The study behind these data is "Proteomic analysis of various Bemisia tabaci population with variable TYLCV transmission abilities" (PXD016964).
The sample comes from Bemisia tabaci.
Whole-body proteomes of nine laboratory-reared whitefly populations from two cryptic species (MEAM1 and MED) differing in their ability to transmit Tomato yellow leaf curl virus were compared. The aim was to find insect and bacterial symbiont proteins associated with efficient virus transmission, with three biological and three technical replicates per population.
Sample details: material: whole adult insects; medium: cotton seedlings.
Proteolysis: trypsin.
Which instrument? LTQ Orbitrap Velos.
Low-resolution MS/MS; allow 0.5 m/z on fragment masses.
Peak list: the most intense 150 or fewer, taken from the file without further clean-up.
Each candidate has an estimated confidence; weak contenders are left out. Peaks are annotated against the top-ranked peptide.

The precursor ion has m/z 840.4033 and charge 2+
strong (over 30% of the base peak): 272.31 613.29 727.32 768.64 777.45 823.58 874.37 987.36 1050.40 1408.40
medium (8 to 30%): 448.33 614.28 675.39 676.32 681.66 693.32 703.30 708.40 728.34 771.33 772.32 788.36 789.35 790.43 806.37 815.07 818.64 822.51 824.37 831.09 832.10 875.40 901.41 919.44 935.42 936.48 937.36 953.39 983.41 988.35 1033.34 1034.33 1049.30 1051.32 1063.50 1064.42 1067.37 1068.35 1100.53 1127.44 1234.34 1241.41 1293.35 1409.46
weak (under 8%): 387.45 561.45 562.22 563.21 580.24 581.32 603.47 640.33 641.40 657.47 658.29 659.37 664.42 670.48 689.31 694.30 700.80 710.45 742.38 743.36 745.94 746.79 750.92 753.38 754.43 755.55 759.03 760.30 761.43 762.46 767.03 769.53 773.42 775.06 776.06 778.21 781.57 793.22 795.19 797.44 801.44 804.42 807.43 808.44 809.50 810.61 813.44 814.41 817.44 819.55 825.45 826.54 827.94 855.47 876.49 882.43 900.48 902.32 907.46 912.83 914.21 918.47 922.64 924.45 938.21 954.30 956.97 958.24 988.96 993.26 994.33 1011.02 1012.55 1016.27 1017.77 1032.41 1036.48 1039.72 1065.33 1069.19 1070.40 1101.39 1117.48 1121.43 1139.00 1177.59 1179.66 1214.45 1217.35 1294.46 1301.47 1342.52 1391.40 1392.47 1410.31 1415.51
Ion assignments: y2 (272.31) | y5 (613.29) | y6 (727.32) | y7 (874.37) | y8 (987.36) | y9 (1100.53) | y12 2+ (708.40) | b5 (580.24) | b6 (693.32) | b7 (806.37) | b8 (953.39) | b9 (1067.37) | b5-NH3 (563.21) | b6-NH3 (676.32) | b7-H2O (788.36) | b7-NH3 (789.35) | b8-H2O (935.42) | b8-NH3 (936.48) | y5 M+1 (614.28) | b6 M+1 (694.30) | y6 M+1 (728.34) | b7-NH3 M+1 (790.43) | b7 M+1 (807.43) | y7 M+1 (875.40) | b8-NH3 M+1 (937.36) | b8 M+1 (954.30) | y8 M+1 (988.35) | b9 M+1 (1068.35) | y9 M+1 (1101.39)
Candidates, best first:
1. TYNSNLIFNPEDPR (almost certain, 99%)
Monoisotopic mass: 1678.7951 Da
Mass error: -1.8 ppm
Share of listed intensity explained: 41%
Bond coverage: 7 of 13
Protein: NAD(+) kinase (BEMITA_LOCUS13144, A0A9P0CE13)
Organism: Bemisia tabaci
Precursor neutral mass: 1678.792 Da